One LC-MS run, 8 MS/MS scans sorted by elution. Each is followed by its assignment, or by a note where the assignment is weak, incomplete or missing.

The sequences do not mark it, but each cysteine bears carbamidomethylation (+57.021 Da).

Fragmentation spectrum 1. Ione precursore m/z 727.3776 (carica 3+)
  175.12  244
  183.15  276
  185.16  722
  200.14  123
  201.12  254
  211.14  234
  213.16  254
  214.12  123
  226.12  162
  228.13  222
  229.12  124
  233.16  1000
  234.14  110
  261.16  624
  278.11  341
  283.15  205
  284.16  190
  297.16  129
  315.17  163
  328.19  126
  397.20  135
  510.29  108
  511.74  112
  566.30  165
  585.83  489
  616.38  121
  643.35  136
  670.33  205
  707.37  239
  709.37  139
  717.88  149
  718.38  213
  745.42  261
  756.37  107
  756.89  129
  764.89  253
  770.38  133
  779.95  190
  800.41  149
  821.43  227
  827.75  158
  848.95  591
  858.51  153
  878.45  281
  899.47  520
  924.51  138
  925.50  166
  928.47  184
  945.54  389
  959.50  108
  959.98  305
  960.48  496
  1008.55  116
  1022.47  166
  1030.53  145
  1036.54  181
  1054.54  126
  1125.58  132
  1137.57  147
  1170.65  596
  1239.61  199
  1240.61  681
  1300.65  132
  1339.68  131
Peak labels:
m/z 175.12: y1
m/z 616.38: y5
m/z 745.42: y6
m/z 858.51: y7
m/z 945.54: y8
m/z 1170.65: y10
m/z 585.83: y10(2+)
m/z 707.37: y12(2+)
m/z 764.89: y13(2+)
m/z 821.43: y14(2+)
m/z 878.45: y15(2+)
m/z 959.98: y16(2+)
m/z 261.16: b2
m/z 200.14: y3-17(2+)
m/z 756.37: y13-17(2+)
m/z 233.16: a2
m/z 960.48: y16(2+)+i
Candidates, best first:
* IFYNLDENPQSIEEALKR isolated at M+1, near certain
Intensity explained: 38%

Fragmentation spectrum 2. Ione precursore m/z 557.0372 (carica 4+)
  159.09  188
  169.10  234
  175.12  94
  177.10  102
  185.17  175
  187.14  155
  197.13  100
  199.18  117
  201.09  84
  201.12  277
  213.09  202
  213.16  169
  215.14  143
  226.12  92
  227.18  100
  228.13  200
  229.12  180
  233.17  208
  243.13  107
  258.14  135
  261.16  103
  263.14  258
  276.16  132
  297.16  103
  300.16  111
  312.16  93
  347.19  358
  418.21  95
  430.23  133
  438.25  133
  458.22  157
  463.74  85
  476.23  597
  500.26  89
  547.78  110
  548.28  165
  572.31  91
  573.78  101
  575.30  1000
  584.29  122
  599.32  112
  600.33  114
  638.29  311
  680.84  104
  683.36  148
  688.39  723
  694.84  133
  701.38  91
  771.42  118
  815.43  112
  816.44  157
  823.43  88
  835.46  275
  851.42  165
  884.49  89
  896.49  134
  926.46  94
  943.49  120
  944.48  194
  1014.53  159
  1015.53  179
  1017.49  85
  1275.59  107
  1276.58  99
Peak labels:
m/z 276.16: y2
m/z 347.19: y3
m/z 476.23: y4
m/z 575.30: y5
m/z 688.39: y6
m/z 835.46: y7
m/z 418.21: b4
m/z 1017.49: b10
m/z 573.78: b11(2+)
m/z 1275.59: b12
m/z 638.29: b12(2+)
m/z 694.84: b13(2+)
m/z 258.14: y2-18
m/z 458.22: y4-18
m/z 300.16: int. VEA
Candidates, best first:
* VGFNGGDEKLEELFLVEAEK isolated at M+2, near certain
Intensity explained: 39%

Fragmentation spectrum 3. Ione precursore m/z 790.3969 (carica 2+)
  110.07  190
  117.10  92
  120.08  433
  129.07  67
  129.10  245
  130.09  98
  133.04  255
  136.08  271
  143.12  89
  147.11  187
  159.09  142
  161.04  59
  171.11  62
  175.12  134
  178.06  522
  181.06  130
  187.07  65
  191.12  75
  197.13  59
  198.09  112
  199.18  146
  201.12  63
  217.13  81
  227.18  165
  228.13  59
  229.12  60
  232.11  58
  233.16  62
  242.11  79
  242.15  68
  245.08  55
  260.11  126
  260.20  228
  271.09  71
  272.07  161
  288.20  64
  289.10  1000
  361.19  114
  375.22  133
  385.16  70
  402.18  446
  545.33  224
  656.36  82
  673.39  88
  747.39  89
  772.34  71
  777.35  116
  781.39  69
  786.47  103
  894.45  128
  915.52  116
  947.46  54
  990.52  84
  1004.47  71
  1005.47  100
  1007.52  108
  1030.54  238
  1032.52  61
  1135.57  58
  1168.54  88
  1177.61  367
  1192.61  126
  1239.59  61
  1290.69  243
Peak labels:
m/z 147.11: y1
m/z 260.20: y2
m/z 375.22: y3
m/z 545.33: y5
m/z 673.39: y6
m/z 786.47: y7
m/z 915.52: y8
m/z 1030.54: y9
m/z 1177.61: y10
m/z 1290.69: y11
m/z 289.10: b2
m/z 402.18: b3
m/z 129.10: y1-18
m/z 130.09: y1-17
m/z 656.36: y6-17
m/z 271.09: b2-18
m/z 272.07: b2-17
m/z 385.16: b3-17
m/z 133.04: a1
m/z 143.12: int. GL-28
m/z 171.11: int. GL
m/z 201.12: int. LD-28
m/z 229.12: int. LD
m/z 242.15: int. QL
m/z 245.08: int. DE
m/z 120.08: imm F
Candidates, best first:
* CQLFDELQGLDIK isolated at M+1, near certain
Intensity explained: 56%

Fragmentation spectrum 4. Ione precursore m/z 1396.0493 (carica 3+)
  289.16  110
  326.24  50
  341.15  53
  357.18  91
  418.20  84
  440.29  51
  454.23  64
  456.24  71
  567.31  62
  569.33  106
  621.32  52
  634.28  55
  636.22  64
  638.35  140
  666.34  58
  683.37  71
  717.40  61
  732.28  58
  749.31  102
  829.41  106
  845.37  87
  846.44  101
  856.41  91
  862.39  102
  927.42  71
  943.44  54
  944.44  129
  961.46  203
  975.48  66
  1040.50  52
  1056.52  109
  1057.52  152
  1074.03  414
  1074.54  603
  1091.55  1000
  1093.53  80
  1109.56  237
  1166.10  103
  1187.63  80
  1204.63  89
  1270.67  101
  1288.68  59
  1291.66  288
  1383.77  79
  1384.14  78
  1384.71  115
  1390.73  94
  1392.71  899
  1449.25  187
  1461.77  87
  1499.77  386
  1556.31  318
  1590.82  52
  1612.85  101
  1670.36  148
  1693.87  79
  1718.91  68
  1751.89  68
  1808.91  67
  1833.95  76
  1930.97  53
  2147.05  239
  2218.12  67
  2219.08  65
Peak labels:
m/z 289.16: y2
m/z 418.20: y3
m/z 717.40: y6
m/z 1091.55: y9
m/z 1204.63: y10
m/z 1291.66: y11
m/z 1390.73: y12
m/z 1461.77: y13
m/z 1590.82: y14
m/z 1718.91: y15
m/z 1833.95: y16
m/z 2147.05: y19
m/z 1074.03: y19(2+)
m/z 2218.12: y20
m/z 1109.56: y20(2+)
m/z 1166.10: y21(2+)
m/z 1392.71: y25(2+)
m/z 1449.25: y26(2+)
m/z 1499.77: y27(2+)
m/z 1556.31: y28(2+)
m/z 1612.85: y29(2+)
m/z 1670.36: y30(2+)
m/z 1751.89: y31(2+)
m/z 1808.91: y32(2+)
m/z 326.24: b3
m/z 440.29: b4
m/z 569.33: b5
m/z 683.37: b6
m/z 846.44: b7
m/z 961.46: b8
m/z 1074.54: b9
m/z 1187.63: b10
m/z 1288.68: b11
m/z 666.34: b6-17
m/z 829.41: b7-17
m/z 943.44: b8-18
m/z 944.44: b8-17
m/z 1056.52: b9-18
m/z 1057.52: b9-17
m/z 1270.67: b11-18
m/z 1383.77: b12-18
m/z 341.15: int. PEN
m/z 357.18: int. INE
m/z 456.24: int. VINE
m/z 567.31: int. PENIL
m/z 638.35: int. PENILA
Candidates, best first:
* LVINENYDIITLPENILAPTDDKEAVSIPNYSLVENR isolated at M+1, very likely
Intensity explained: 85%

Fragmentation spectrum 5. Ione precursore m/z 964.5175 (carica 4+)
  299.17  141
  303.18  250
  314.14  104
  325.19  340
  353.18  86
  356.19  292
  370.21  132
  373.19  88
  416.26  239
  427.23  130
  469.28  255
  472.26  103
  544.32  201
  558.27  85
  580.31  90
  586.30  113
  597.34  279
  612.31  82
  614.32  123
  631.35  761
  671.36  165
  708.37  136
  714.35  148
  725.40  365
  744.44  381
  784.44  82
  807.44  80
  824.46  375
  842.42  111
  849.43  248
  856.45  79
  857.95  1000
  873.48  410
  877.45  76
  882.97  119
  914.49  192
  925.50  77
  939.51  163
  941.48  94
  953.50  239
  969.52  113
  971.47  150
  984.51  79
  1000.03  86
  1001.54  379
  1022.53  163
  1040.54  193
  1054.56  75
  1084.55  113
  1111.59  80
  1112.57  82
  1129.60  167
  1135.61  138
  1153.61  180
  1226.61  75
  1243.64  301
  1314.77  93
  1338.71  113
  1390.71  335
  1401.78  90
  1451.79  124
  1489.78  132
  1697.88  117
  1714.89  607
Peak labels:
m/z 303.18: y2
m/z 416.26: y3
m/z 544.32: y4
m/z 631.35: y5
m/z 744.44: y6
m/z 873.48: y7
m/z 1001.54: y8
m/z 1129.60: y9
m/z 1243.64: y10
m/z 1390.71: y11
m/z 1489.78: y12
m/z 1714.89: y14
m/z 857.95: y14(2+)
m/z 914.49: y15(2+)
m/z 356.19: b3
m/z 469.28: b4
m/z 597.34: b5
m/z 725.40: b6
m/z 824.46: b7
m/z 953.50: b8
m/z 1040.54: b9
m/z 1153.61: b10
m/z 1338.71: b12
m/z 1451.79: b13
m/z 614.32: y5-17
m/z 856.45: y7-17
m/z 984.51: y8-17
m/z 1111.59: y9-18
m/z 1112.57: y9-17
m/z 1226.61: y10-17
m/z 849.43: y14-17(2+)
m/z 580.31: b5-17
m/z 708.37: b6-17
m/z 807.44: b7-17
m/z 1022.53: b9-18
m/z 1135.61: b10-18
m/z 299.17: int. LGQ
m/z 314.14: int. GQQ
m/z 325.19: int. PQV
m/z 370.21: int. QQL
m/z 427.23: int. QLGQ
m/z 472.26: int. PQVF
m/z 586.30: int. PQVFN
Candidates, best first:
* VQQLQQVESLGQLGQQLM[Oxidation]IPQVFNQQEISQLQR isolated at M+3, very likely
Intensity explained: 82%

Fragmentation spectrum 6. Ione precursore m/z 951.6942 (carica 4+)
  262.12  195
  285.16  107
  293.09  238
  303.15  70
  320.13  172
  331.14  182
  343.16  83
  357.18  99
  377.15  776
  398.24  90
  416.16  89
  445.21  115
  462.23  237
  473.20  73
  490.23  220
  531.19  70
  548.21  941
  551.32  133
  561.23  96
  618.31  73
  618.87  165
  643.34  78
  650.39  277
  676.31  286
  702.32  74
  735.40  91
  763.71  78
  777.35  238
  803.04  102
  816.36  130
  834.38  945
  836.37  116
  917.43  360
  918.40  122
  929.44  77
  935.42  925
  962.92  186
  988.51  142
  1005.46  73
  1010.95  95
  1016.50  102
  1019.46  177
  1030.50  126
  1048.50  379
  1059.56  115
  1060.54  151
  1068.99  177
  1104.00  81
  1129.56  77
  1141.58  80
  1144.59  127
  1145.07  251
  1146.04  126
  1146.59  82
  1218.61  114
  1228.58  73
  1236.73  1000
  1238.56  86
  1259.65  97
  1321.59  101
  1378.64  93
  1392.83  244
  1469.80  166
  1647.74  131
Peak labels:
m/z 293.09: y2
m/z 548.21: y5
m/z 676.31: y6
m/z 777.35: y7
m/z 834.38: y8
m/z 935.42: y9
m/z 1048.50: y10
m/z 1218.61: y12
m/z 1378.64: y13
m/z 262.12: b2
m/z 377.15: b3
m/z 490.23: b4
m/z 962.92: b16(2+)
m/z 1019.46: b17(2+)
m/z 1068.99: b18(2+)
m/z 531.19: y5-17
m/z 816.36: y8-18
m/z 918.40: y9-17
m/z 1030.50: y10-18
m/z 473.20: b4-17
m/z 1010.95: b17-17(2+)
m/z 1104.00: b19-17(2+)
m/z 462.23: a4
m/z 331.14: int. CGL
m/z 343.16: int. NDI
m/z 416.16: int. PSAC
Candidates, best first:
* FNDIFDEDLEQSAREDLVSTVCGLLTGTKPSACN isolated at M+2, very likely
Intensity explained: 56%

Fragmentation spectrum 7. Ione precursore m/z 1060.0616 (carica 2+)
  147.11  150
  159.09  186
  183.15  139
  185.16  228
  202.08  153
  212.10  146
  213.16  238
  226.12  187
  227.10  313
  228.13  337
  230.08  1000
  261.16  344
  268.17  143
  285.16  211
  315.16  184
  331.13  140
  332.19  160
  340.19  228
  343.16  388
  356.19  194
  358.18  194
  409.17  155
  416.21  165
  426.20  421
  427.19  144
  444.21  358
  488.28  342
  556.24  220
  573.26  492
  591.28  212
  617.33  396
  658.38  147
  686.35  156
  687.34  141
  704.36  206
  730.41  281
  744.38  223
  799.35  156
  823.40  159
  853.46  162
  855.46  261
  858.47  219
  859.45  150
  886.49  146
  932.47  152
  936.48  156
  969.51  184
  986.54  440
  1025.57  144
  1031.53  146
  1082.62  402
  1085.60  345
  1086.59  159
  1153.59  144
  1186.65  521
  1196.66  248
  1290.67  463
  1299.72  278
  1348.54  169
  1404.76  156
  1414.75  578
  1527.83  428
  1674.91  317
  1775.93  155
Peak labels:
m/z 147.11: y1
m/z 261.16: y2
m/z 488.28: y4
m/z 617.33: y5
m/z 730.41: y6
m/z 858.47: y7
m/z 986.54: y8
m/z 1085.60: y9
m/z 1186.65: y10
m/z 1299.72: y11
m/z 1414.75: y12
m/z 1527.83: y13
m/z 1674.91: y14
m/z 1775.93: y15
m/z 230.08: b2
m/z 343.16: b3
m/z 444.21: b4
m/z 591.28: b5
m/z 704.36: b6
m/z 932.47: b8
m/z 969.51: y8-17
m/z 426.20: b4-18
m/z 427.19: b4-17
m/z 573.26: b5-18
m/z 686.35: b6-18
m/z 687.34: b6-17
m/z 202.08: a2
m/z 315.16: a3
m/z 416.21: a4
m/z 228.13: int. VQ
Candidates, best first:
* NN[Deamidated]LTFLDLTVQQIENLNK isolated at M+1, likely
* N[Deamidated]NLTFLDLTVQQIENLNK isolated at M+1, long shot

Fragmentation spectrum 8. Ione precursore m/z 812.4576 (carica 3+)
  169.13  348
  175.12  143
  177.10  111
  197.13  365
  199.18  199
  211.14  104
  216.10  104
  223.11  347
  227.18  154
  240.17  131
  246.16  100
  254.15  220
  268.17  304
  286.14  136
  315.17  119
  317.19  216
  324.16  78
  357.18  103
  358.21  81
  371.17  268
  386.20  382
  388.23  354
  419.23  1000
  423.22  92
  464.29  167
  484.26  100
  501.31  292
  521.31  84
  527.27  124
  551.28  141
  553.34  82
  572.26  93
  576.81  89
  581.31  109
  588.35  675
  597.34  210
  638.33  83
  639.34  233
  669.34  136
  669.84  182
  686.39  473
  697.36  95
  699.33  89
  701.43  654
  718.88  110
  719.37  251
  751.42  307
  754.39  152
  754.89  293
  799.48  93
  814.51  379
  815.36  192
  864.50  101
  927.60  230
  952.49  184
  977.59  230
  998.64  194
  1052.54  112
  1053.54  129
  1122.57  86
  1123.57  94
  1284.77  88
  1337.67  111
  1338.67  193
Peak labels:
m/z 175.12: y1
m/z 246.16: y2
m/z 317.19: y3
m/z 388.23: y4
m/z 501.31: y5
m/z 588.35: y6
m/z 701.43: y7
m/z 814.51: y8
m/z 927.60: y9
m/z 998.64: y10
m/z 315.17: b3
m/z 386.20: b4
m/z 639.34: b7
m/z 1052.54: b11
m/z 1337.67: b14
m/z 358.21: a4
m/z 254.15: int. PGV
m/z 286.14: int. DAV
m/z 357.18: int. DAVA
m/z 1053.54: b11+i
m/z 1338.67: b14+i
Candidates, best first:
* LSNAPGVLNDAVADVALLLSLAAAR isolated at M+1, near certain
Intensity explained: 39%

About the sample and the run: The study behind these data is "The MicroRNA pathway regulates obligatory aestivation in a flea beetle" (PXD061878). Derived from Psylliodes chrysocephalus. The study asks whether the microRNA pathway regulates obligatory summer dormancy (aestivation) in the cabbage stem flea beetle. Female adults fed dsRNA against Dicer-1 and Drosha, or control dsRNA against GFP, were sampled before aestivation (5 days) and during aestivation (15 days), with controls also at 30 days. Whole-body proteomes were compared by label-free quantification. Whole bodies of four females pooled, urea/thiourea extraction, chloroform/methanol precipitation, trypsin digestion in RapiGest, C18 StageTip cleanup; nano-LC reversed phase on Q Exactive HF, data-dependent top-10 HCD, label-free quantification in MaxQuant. Recorded for this sample: material: whole body, adult females (pool of 4). enzyme=trypsin. The method of fragmentation was HCD.